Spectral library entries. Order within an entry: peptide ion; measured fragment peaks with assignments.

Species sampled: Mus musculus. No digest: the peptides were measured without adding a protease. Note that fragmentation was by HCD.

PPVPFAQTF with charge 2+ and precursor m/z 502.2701
#1 [101.072]=13 imm Q
#2 [114.056]=8
#3 [120.081]=100 imm F
#4 [123.081]=13
#5 [129.103]=8
#6 [132.102]=9
#7 [133.086]=10
#8 [139.076]=7
#9 [153.055]=8
#10 [166.087]=94 y1
#11 [169.086]=18
#12 [169.134]=10 int. PV-28
#13 [179.049]=19
#14 [195.113]=9 b2
#15 [197.129]=9 int. PV
#16 [228.098]=9
#17 [245.129]=9 int. PF
#18 [249.124]=13 y2-18
#19 [267.135]=40 y2
#20 [294.182]=44 b3
#21 [299.063]=14
#22 [305.174]=11
#23 [308.092]=10
#24 [316.166]=10 int. PFA
#25 [423.267]=9
#26 [444.225]=18 int. PFAQ
#27 [484.749]=16
#28 [510.309]=8 a5
#29 [538.304]=32 b5
#30 [581.346]=14 a6
#31 [609.341]=38 b6
#32 [626.368]=16
#33 [665.364]=19
#34 [680.447]=8
#35 [692.340]=7 y6-18
#36 [737.400]=29 b7
#37 [778.448]=8
#38 [820.438]=7 b8-18
#39 [838.448]=8 b8
#40 [845.526]=11
Reliability: 0.99

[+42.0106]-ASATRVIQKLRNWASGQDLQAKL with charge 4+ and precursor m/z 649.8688
#1 [101.072]=16 imm Q
#2 [102.056]=7
#3 [110.072]=5
#4 [114.056]=19 b1
#5 [120.081]=34
#6 [123.081]=6
#7 [129.103]=100
#8 [130.066]=9
#9 [132.103]=9 y1
#10 [136.076]=23
#11 [143.118]=10
#12 [159.092]=7 imm W
#13 [171.113]=5
#14 [173.129]=6
#15 [184.074]=25
#16 [200.140]=17
#17 [201.088]=7 b2
#18 [201.124]=10
#19 [237.161]=6
#20 [242.151]=5
#21 [255.171]=5
#22 [260.198]=16 y2
#23 [295.203]=6
#24 [331.235]=9 y3
#25 [371.158]=5
#26 [459.294]=6 y4
#27 [537.317]=7
#28 [572.379]=6 y5
#29 [600.342]=5
#30 [628.343]=6 b6
#31 [645.613]=6 p-17^4
#32 [645.862]=4 p-17^4 13C
#33 [675.694]=11 b18^3
#34 [687.406]=10 y6
#35 [763.446]=5
#36 [819.468]=8 b14^2
#37 [828.469]=12 y22^3
#38 [891.495]=6 b16^2
#39 [959.520]=7 y9
#40 [1013.037]=6 b18^2
Reliability: 0.99

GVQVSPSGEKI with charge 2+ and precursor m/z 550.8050
#1 [101.072]=48 imm Q
#2 [110.072]=7
#3 [115.076]=7
#4 [116.071]=7
#5 [120.081]=9
#6 [123.081]=6
#7 [129.103]=100 a2
#8 [132.102]=7 y1
#9 [136.076]=18
#10 [157.098]=41 b2
#11 [169.086]=22
#12 [182.082]=7
#13 [185.118]=6
#14 [200.140]=11 int. VQ-28
#15 [213.124]=13
#16 [215.140]=9
#17 [227.128]=17
#18 [228.135]=11 int. VQ
#19 [237.160]=10
#20 [239.103]=7
#21 [249.674]=12
#22 [260.198]=15 y2
#23 [273.134]=28
#24 [285.156]=56 b3
#25 [290.161]=34
#26 [300.198]=24
#27 [315.677]=15 y6^2
#28 [359.193]=7 y7^2
#29 [371.157]=9 int. PSGE
#30 [384.225]=8 b4
#31 [446.262]=7 y4
#32 [458.189]=7
#33 [463.752]=37 y9-18^2
#34 [499.253]=12 int. PSGEK
#35 [586.285]=6
#36 [630.347]=45 y6
#37 [717.380]=54 y7
#38 [816.448]=42 y8
#39 [927.480]=15 y9-17
#40 [944.507]=15 y9
Reliability: 0.99

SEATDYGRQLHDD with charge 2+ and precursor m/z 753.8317
#1 [102.056]=14 imm E
#2 [110.072]=94 imm H
#3 [129.103]=38
#4 [136.076]=16 imm Y
#5 [147.077]=16
#6 [171.077]=22
#7 [189.088]=45 a2
#8 [213.124]=15
#9 [215.140]=17
#10 [217.083]=100 b2
#11 [219.081]=21
#12 [243.135]=23
#13 [253.094]=19 int. HD
#14 [288.120]=41 b3
#15 [386.132]=64 y3
#16 [413.241]=34
#17 [414.236]=17
#18 [502.235]=18 y8^2
#19 [539.021]=26
#20 [539.271]=28
#21 [610.273]=25 y10^2
#22 [610.322]=18
#23 [615.799]=30
#24 [629.796]=28 b11^2
#25 [633.297]=26
#26 [645.791]=42 y11^2
#27 [687.310]=28 b12^2
#28 [688.781]=19
#29 [744.823]=31 p-18^2
#30 [746.381]=19
#31 [806.406]=18
#32 [832.406]=14
#33 [840.398]=25 y7
#34 [1003.462]=27 y8
#35 [1008.441]=14 b9
#36 [1093.531]=18 a10
#37 [1118.490]=21 y9
#38 [1121.526]=52 b10
#39 [1219.537]=17 y10
#40 [1290.576]=17 y11
Reliability: 0.99

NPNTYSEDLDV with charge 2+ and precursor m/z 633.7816
#1 [102.056]=34 imm E
#2 [109.066]=22
#3 [110.072]=27
#4 [113.060]=16
#5 [115.076]=25
#6 [116.071]=19
#7 [118.087]=75 y1
#8 [120.081]=60
#9 [123.081]=28
#10 [129.103]=89
#11 [132.103]=16
#12 [136.076]=29 imm Y
#13 [156.077]=22
#14 [169.086]=74
#15 [173.129]=15
#16 [184.074]=20
#17 [187.108]=48
#18 [198.077]=17
#19 [201.124]=42
#20 [212.104]=27 b2
#21 [213.124]=25
#22 [214.156]=27
#23 [215.103]=20 y2-18
#24 [215.140]=17
#25 [217.155]=33
#26 [227.103]=18
#27 [229.119]=49
#28 [233.114]=100 y2
#29 [233.129]=16
#30 [243.135]=19
#31 [261.124]=18
#32 [315.181]=19
#33 [340.188]=20
#34 [392.219]=42
#35 [417.566]=17
#36 [417.900]=17
#37 [427.195]=23 b4
#38 [576.848]=19
#39 [590.259]=18 b5
#40 [921.361]=49 b8
Reliability: 0.99